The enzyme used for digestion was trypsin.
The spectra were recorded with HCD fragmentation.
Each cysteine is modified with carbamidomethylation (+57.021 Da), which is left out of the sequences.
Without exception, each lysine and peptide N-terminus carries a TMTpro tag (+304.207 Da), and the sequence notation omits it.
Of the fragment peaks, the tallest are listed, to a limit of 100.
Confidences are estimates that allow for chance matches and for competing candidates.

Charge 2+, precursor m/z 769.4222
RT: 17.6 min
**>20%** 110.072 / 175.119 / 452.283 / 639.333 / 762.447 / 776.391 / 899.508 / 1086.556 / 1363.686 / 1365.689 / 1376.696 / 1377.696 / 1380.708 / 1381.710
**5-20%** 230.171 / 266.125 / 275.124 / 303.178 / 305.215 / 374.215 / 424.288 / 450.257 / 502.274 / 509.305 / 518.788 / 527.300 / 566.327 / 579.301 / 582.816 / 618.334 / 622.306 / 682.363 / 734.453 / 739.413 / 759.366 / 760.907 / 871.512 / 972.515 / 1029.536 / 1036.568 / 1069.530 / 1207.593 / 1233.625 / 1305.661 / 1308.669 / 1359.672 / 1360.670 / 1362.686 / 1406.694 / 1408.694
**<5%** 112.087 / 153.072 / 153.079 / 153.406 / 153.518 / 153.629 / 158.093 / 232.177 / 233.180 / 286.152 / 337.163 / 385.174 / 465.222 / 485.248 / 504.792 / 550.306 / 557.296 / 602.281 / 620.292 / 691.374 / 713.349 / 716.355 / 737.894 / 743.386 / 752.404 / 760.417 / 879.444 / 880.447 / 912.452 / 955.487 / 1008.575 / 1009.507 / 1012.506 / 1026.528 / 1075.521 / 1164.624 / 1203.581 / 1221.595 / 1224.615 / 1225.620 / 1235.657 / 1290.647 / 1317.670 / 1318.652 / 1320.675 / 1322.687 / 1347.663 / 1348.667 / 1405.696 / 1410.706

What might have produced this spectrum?
FGGPVHHQAQR
Confidence in the match: confident, 99%

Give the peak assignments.
* 175.119 = y1 +R
* 303.178 = y2 +Q
* 374.215 = y3 +A
* 502.274 = y4 +Q
* 639.333 = y5 +H
* 776.391 = y6 +H
* 972.515 = y8 +PV
* 1029.536 = y9 +G
* 1086.556 = y10 +G
* 452.283 = b1 +F
* 509.305 = b2 +G
* 566.327 = b3 +G
* 762.447 = b5 +PV
* 899.508 = b6 +H
* 450.257 = b6++
* 1036.568 = b7 +H
* 518.788 = b7++
* 1164.624 = b8 +Q
* 582.816 = b8++
* 1235.657 = b9 +A
* 618.334 = b9++
* 682.363 = b10++ +Q
* 158.093 = y1-NH3
* 286.152 = y2-NH3
* 485.248 = y4-NH3
* 622.306 = y5-NH3
* 759.366 = y6-NH3
* 955.487 = y8-NH3
* 1012.506 = y9-NH3
* 1069.530 = y10-NH3
* 424.288 = a1
* 734.453 = a5
* 871.512 = a6
* 1008.575 = a7
* 760.417 = parent-H2O++
* 760.907 = parent-NH3++
* 337.163 = internal HQA
* 465.222 = internal HQAQ
* 110.072 = imm H
* 112.087 = imm R-NH3
* 305.215 = cleaved tag

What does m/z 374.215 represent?
The peak at m/z 374.215 is assigned to y3, which represents the last 3 residues (AQR), charge 1+.